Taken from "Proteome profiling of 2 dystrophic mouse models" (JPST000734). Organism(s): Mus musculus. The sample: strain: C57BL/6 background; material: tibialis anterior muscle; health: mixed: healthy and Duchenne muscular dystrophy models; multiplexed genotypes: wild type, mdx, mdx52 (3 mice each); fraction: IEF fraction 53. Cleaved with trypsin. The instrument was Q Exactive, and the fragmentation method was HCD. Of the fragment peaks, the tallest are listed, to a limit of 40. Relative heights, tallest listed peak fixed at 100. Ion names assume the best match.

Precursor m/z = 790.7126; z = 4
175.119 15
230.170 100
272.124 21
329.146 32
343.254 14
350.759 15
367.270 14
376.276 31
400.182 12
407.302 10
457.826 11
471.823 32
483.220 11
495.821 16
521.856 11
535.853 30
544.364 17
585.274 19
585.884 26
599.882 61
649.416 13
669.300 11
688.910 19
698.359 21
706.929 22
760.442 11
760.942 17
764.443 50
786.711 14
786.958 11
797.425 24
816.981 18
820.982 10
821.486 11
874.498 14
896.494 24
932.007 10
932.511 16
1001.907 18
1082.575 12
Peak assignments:
y1 +K[TMT6plex]: 376.276
y2++ +K[TMT6plex]: 367.270
y4++ +QE: 495.821
y8++: 688.910
y9++ +E[Methyl]: 760.442
y10++ +L: 816.981
y11++ +D: 874.498
y12++ +D: 932.007
b1 +[TMT6plex]-I: 343.254
b2++ +K[TMT6plex]: 350.759
b3++ +L: 407.302
b4++ +E: 471.823
b5++ +Q: 535.853
b6++ +Q: 599.882
b7++ +V: 649.416
b8++ +D: 706.929
b9++ +D: 764.443
b10++ +L: 820.982
whole tag: 230.170
y9++ iso1: 760.942
b10++ iso1: 821.486
y12++ iso1: 932.511
Hits: {"[TMT6plex]-IK[TMT6plex]LEQQVDDLE[Methyl]GSLEQEK[TMT6plex]K[TMT6plex]": 0.80, "[TMT6plex]-IK[TMT6plex]LEQQVDDLEGSLE[Methyl]QEK[TMT6plex]K[TMT6plex]": 0.05}
These differ only in where the modification sits.
Measured neutral mass: 3158.821 Da